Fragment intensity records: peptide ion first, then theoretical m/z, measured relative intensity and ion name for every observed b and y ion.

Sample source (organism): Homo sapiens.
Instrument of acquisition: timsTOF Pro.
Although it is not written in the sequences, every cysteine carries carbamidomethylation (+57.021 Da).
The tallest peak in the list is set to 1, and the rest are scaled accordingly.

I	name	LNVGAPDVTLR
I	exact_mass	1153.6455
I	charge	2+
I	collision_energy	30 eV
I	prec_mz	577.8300
m/z	intensidad	asignación
228.134	0.24	b2
327.203	0.36	b3
384.224	0.34	b4
389.251	0.28	y3
455.261	0.49	b5
488.319	0.36	y4
552.314	0.33	b6
603.346	0.23	y5
667.341	0.34	b7
700.399	1.00	y6
766.409	0.22	b8
771.436	0.39	y7
828.457	0.84	y8
927.526	0.53	y9
1041.569	0.19	y10
END

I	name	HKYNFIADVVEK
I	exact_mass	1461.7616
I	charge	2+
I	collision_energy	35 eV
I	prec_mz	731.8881
m/z	intensidad	asignación
266.161	0.56	b2
375.224	1.00	y3
429.224	0.32	b3
474.292	0.84	y4
543.267	0.28	b4
660.356	0.49	y6
773.440	0.68	y7
803.420	0.63	b6
874.457	0.32	b7
920.509	0.28	y8
989.484	0.13	b8
1034.552	0.75	y9
1088.552	0.13	b9
1187.621	0.29	b10
1197.615	0.91	y10
1316.663	0.54	b11
END

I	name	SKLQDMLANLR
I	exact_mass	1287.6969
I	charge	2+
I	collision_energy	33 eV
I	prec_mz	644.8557
m/z	intensidad	asignación
288.203	1.00	y2
329.218	0.21	b3
402.246	0.44	y3
457.277	0.50	b4
473.283	0.39	y4
572.304	0.57	b5
586.367	0.50	y5
703.344	0.54	b6
717.408	0.50	y6
832.435	0.41	y7
960.493	0.68	y8
1073.577	0.58	y9
1114.593	0.44	b10
END

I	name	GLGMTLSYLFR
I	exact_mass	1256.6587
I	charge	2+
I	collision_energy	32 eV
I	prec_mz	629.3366
m/z	intensidad	asignación
435.271	1.00	y3
460.222	0.33	b5
598.335	0.43	y4
685.367	0.31	y5
798.451	0.33	y6
823.402	0.22	b8
899.499	0.85	y7
1030.539	0.18	y8
1087.560	0.24	y9
END

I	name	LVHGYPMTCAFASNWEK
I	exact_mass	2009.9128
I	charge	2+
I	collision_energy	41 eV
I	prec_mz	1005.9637
m/z	intensidad	asignación
350.219	1.00	b3
407.240	0.65	b4
570.303	0.17	b5
734.347	0.70	y6
1130.512	0.77	b10
1213.531	0.59	y10
1277.581	0.35	b11
1441.624	0.47	y12
1661.709	0.15	y14
END

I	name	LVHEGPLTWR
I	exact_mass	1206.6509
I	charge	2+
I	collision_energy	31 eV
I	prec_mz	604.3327
m/z	intensidad	asignación
350.219	0.39	b3
479.261	1.00	b4
633.336	0.82	b6
729.404	0.71	y6
746.420	0.55	b7
858.447	0.43	y7
995.506	0.39	y8
END

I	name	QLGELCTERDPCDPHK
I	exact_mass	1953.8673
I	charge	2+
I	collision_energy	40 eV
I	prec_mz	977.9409
m/z	intensidad	asignación
381.224	0.57	y3
496.251	1.00	y4
753.335	0.45	y6
931.419	0.23	b8
1024.463	0.70	y8
1202.547	0.46	b10
1574.657	0.64	b13
END

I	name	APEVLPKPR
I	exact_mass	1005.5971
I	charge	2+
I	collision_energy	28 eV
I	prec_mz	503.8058
m/z	intensidad	asignación
272.172	0.27	y2
298.140	0.33	b3
397.208	0.56	b4
400.267	0.15	y3
497.319	1.00	y4
510.292	0.23	b5
607.345	0.17	b6
610.404	0.33	y5
709.472	0.15	y6
838.515	0.60	y7
935.567	0.25	y8
END

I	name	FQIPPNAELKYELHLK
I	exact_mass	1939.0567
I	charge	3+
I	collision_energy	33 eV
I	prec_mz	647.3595
m/z	intensidad	asignación
260.197	0.92	y2
276.134	0.96	b2
583.324	1.00	b5
727.904	0.73	y12(2+)
776.430	0.90	y13(2+)
802.446	0.76	y6
1043.625	0.84	y8
1172.667	0.45	y9
1454.800	0.24	y12
END

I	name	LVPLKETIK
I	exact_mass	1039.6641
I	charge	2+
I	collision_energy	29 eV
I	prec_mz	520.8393
m/z	intensidad	asignación
213.160	0.08	b2
310.213	0.10	b3
361.245	0.09	y3
490.287	0.08	y4
618.382	0.63	y5
731.466	0.27	y6
781.482	0.13	b7
828.519	1.00	y7
894.566	0.08	b8
927.587	0.09	y8
END